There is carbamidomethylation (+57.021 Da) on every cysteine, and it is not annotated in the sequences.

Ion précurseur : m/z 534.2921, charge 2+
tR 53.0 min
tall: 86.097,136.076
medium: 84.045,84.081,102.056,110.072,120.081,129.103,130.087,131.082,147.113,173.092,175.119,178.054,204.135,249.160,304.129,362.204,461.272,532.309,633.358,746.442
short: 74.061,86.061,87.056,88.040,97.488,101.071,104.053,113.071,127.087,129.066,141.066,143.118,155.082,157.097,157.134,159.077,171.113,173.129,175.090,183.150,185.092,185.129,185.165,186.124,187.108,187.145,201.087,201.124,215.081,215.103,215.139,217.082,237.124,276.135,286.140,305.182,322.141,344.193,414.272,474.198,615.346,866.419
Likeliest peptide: GTYLTAVGTGK
Probability correct: 0.99
Bond coverage: 9 of 10 | Measured neutral mass: 1066.570 Da
Matched peaks: 74.061 = imm(T), 84.081 = imm(K-NH3), 86.097 = imm(L/I), 129.103 = y1-H2O+, 130.087 = y1-NH3+, 131.082 = a2+, 136.076 = imm(Y), 141.066 = b2-H2O+, 143.118 = int AV-CO, 147.113 = y1+, 155.082 = int TA-H2O, 157.097 = int VG, 159.077 = b2+, 171.113 = int AV, 173.092 = int TA, 186.124 = y2-H2O+, 187.108 = y2-NH3+, 187.145 = int LT-CO, 204.135 = y2+, 215.139 = int LT, 304.129 = b3-H2O+, 305.182 = y3+, 322.141 = b3+, 344.193 = y4-H2O+, 362.204 = y4+, 461.272 = y5+, 532.309 = y6+, 615.346 = y7-H2O+, 633.358 = y7+, 746.442 = y8+

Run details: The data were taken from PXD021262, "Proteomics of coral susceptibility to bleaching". Conditions of this sample: organism: Montipora capitata; material: coral tissue and skeletal matrix. Cleaved with trypsin. Instrument and fragmentation method: Q Exactive, HCD.